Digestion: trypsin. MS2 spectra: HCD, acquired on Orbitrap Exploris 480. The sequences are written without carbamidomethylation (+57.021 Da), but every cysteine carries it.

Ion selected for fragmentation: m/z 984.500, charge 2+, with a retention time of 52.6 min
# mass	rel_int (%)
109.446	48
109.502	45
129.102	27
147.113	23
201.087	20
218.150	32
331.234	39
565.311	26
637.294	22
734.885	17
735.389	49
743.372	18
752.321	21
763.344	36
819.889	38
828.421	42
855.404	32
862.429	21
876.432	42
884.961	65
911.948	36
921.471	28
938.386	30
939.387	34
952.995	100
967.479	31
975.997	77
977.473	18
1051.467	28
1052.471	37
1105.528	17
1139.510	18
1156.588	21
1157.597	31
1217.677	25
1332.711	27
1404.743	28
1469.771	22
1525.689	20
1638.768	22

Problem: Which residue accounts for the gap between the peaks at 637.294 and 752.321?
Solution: The gap equals 115.027 and corresponds to aspartate (D), which has a residue mass of 115.027.

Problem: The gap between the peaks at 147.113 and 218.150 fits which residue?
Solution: Difference 71.037, in line with alanine (A) (residue mass 71.037).

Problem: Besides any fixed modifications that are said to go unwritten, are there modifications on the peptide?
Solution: No, nothing to report.

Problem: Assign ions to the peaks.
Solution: y1 +K 147.113, y2 +A 218.150, y3 +L 331.234, y13 2+ 734.885, b2 +AE 201.087, b6 637.294, b7 +D 752.321, b9 +AD 938.386, b10 +I 1051.467, y1-H2O 129.102, b9 13C 939.387

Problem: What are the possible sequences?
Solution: AEIGEHDADISKEEILAK, very high, 99%